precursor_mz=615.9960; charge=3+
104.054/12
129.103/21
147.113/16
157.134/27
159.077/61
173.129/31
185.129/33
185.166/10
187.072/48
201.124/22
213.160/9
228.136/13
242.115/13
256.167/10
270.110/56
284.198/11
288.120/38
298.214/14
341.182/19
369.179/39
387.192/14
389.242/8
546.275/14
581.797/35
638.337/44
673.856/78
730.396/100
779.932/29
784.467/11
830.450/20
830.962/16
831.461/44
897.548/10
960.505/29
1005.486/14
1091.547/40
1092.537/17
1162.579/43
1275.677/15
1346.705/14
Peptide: DATVIALAMEGQKELEK 99%
Mods: none
Chemical formula: C79H136N20O28S
Calculated mass: 1844.9554 Da
Share of listed intensity explained: 90%
Bond coverage: 11 of 16
Observed mass: 1844.966 Da
Order not fixed by the main ion series: D1-A2, G11-E14, L15-E16
Assigned peaks: M immonium (104.05); y(1)-H2O (129.10); y(1) (147.11); internal IA-CO (157.13); a(2) (159.08); internal TV-CO (173.13); internal IA (185.13); internal VI-CO (185.17); b(2) (187.07); internal TV (201.12); internal VI (213.16); internal ALA (256.17); b(3)-H2O (270.11); internal VIA (284.20); b(3) (288.12); internal IAL (298.21); b(4)-H2O (369.18); b(4) (387.19); y(3) (389.24); y(9)^2+ (546.28); y(10)^2+ (581.80); y(11)^2+ (638.34); y(12)^2+ (673.86); y(13)^2+ (730.40); y(14)^2+ (779.93); y(15)^2+ (830.45); y(7) (831.46); y(8) (960.51); y(9) (1091.55); y(10) (1162.58); y(11) (1275.68); y(12) (1346.71)

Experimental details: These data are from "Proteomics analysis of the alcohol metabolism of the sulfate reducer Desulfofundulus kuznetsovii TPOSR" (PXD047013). Organism: Desulfofundulus sp. TPOSR. Conditions of this sample: strain: TPOSR (DSM 110707); genome: GCF_011393055.1; material: cells; treatment: lactate (20 mM) as electron donor; time: mid-exponential phase. The proteins were cleaved with trypsin. Instrument used: Orbitrap Exploris 480. Fragmentation used: HCD.